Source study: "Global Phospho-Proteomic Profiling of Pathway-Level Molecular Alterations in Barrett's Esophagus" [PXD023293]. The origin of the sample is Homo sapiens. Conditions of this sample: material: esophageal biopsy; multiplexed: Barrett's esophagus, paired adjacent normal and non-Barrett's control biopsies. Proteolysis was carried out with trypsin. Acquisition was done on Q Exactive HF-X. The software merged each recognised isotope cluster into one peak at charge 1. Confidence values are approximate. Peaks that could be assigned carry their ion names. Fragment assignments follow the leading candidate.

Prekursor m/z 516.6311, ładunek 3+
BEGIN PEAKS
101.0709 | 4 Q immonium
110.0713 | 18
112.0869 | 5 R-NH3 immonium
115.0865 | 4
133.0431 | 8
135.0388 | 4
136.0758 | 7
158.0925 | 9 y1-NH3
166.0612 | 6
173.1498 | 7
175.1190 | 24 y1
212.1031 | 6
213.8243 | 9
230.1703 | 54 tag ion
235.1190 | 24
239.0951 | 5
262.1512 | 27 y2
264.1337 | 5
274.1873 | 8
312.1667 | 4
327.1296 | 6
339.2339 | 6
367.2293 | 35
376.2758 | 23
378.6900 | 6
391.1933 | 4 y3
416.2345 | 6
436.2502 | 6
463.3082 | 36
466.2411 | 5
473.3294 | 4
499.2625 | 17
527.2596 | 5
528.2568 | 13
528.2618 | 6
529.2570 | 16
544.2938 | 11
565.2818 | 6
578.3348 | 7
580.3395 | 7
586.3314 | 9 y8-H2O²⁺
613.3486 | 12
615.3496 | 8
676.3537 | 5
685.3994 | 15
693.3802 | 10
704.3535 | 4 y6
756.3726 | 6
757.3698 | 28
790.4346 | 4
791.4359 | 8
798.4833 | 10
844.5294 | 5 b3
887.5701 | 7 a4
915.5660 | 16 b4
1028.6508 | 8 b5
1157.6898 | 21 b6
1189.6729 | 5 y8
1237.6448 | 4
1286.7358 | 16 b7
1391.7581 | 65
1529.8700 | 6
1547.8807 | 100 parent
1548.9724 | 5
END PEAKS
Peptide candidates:
  (tmt)-EK(tmt)QAIEESR [0.99]
Modified residues: a TMT 6/10/11-plex tag on the N-terminus and a TMT 6/10/11-plex tag on K2
Theoretical neutral mass: 1546.8721 Da
Precursor error: -0.4 ppm
Bonds covered: 7 of 8
Protein match: OTU domain-containing protein 4 (OTUD4, Q01804)
Protein positions: 449-457
Neutral mass: 1546.871 Da